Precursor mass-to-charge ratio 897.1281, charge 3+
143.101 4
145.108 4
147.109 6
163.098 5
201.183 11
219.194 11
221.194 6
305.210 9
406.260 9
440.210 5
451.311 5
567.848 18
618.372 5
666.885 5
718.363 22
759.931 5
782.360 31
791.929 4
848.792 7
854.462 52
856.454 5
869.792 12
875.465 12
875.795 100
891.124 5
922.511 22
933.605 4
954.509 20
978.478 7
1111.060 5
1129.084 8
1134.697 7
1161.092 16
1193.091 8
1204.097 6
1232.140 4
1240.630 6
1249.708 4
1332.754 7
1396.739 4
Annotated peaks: y1 +K[iTRAQ8plex] = 451.311 | y6 = 933.605 | y8 +SN = 1134.697 | y8^2 = 567.848 | y9 +D = 1249.708 | y10 +M[Oxidation] = 1396.739 | y12^2 +SV = 791.929 | y13^2 +E = 856.454 | y15^2 +PV = 954.509 | b1 +[iTRAQ8plex]-T = 406.260 | b4 +M[Oxidation]ND = 782.360 | b6 +PV = 978.478 | y10-CH4SO = 1332.754 | y12-CH4SO^2 = 759.931 | y15-CH4SO^2 = 922.511 | b4-CH4SO = 718.363 | p-CH4SO^3 = 875.795 | p-H2O^3 = 891.124 | cleaved tag = 305.210
Candidate peptides:
#1 [iTRAQ8plex]-TM[Oxidation]NDPVESVM[Oxidation]DSNAAALRK[iTRAQ8plex] | almost certain, 99%
Mods: an iTRAQ 8-plex tag on the N-terminus, oxidation on M2, oxidation on M10 and an iTRAQ 8-plex tag on K19
Formula: C97[13C]14H189N31[15N]2O39S2
Theoretical neutral mass: 2688.3672 Da
Precursor mass error: -1.8 ppm
Matched intensity: 59%
Backbone bonds with an ion: 9 of 18
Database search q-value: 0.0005
Species: Phaeodactylum tricornutum
Precursor neutral mass: 2688.362 Da
Order not shown by the fragments: M2-D4, P5-V6, S8-V9, S12-N13, A14-R18

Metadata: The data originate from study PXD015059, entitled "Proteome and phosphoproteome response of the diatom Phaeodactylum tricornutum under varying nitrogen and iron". Species: Phaeodactylum tricornutum. Sample details: material: cells. Enzyme used for proteolysis: trypsin. The experiment used LTQ Orbitrap Velos as its mass spectrometer.